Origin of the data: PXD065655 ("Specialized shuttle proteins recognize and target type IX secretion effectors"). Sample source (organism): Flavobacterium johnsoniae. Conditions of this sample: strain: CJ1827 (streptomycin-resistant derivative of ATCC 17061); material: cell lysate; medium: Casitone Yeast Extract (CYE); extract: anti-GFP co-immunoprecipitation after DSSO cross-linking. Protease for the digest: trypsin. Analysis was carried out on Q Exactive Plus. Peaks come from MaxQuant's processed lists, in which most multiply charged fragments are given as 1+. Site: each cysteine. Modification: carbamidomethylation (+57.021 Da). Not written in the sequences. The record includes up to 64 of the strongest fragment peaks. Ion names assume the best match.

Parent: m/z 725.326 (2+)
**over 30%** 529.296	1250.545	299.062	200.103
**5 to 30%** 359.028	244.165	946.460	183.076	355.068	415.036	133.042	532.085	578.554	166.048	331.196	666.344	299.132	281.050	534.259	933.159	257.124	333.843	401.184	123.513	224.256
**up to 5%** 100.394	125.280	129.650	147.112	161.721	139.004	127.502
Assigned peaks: y1+ +K = 147.112; y2+ +P = 244.165; y3+ +S = 331.196; y5+ +PT = 529.296; y9+ = 946.460; y12+ +GSC = 1250.545; b2+ +AQ = 200.103; b3+ +G = 257.124; b2-NH3+ = 183.076; imm. C(cam) = 133.042
Likeliest peptide: AQGSCGCTVPTSPK
P(correct): 99%
Share of listed intensity explained: 60%
Bonds covered: 7 of 13
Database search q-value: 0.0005
Termini: one end was not made by the enzyme
Residues the ladder does not order: A1-Q2, S4-C5, G6-V9, P10-T11